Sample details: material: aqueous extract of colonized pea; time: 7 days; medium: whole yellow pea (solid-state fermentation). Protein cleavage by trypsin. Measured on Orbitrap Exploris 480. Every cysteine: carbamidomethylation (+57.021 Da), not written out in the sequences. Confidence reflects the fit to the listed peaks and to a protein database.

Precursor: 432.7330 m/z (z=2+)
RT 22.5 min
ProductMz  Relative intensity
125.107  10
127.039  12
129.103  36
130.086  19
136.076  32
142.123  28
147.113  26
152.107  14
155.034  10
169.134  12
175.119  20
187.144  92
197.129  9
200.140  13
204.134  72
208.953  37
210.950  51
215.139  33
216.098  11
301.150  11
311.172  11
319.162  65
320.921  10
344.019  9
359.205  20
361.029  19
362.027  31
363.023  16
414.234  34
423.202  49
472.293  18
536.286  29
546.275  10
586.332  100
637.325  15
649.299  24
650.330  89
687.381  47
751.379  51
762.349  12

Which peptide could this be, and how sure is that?
LTNITM[Oxidation]R
Reliability: very strong, 99%
Alternative assignments: none in contention

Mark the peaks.
586.332 is y_5-CH4SO; 187.144 is a_2; 650.330 is y_5; 751.379 is y_6; 423.202 is y_3; 687.381 is y_6-CH4SO; 215.139 is b_2; 536.286 is y_4; 175.119 is y_1; 359.205 is y_3-CH4SO; 311.172 is b_3-H2O; 197.129 is b_2-H2O

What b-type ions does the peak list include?
b2.